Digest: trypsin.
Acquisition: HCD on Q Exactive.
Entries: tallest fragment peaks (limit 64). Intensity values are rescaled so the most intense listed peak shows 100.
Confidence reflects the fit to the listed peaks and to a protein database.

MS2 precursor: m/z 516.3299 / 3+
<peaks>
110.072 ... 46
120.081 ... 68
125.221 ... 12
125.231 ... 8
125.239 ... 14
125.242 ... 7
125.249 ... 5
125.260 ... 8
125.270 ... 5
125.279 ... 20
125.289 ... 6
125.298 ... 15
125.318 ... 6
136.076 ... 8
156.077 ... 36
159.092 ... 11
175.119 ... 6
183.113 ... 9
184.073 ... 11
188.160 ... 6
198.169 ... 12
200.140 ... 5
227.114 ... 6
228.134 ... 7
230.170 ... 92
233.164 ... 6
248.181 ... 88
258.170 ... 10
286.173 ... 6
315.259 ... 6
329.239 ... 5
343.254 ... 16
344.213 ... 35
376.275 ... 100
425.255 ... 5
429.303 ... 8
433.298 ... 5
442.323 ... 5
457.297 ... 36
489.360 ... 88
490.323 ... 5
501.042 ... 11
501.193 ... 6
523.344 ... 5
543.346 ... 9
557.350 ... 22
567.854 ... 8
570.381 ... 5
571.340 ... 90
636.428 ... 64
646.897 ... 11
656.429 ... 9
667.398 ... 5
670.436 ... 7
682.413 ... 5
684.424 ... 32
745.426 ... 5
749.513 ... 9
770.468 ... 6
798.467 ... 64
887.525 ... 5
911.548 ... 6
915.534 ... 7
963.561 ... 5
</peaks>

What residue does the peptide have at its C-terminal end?
The residue is lysine (K).

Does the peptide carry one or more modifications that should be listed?
Yes: a TMT 6/10/11-plex tag on the N-terminus and a TMT 6/10/11-plex tag on K9.

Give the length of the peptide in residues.
9 residues.

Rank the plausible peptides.
[TMT6plex]-NLNLNIFLK[TMT6plex]
Confidence in the match: almost certain

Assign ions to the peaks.
120.081: imm(F); 200.140: int LN-CO; 228.134: int LN; 230.170: tag ion; 344.213: b1; 376.275: y1; 429.303: a2; 457.297: b2; 489.360: y2; 543.346: a3; 571.340: b3; 636.428: y3; 656.429: a4; 667.398: b4-NH3; 684.424: b4; 749.513: y4; 770.468: a5; 798.467: b5; 911.548: b6

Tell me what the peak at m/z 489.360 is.
m/z 489.360, ion y2, the last 2 residues (LK), charge 1+.

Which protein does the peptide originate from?
Inverted formin 2 (INF2, A0A8C5CG05), residues 592 to 600.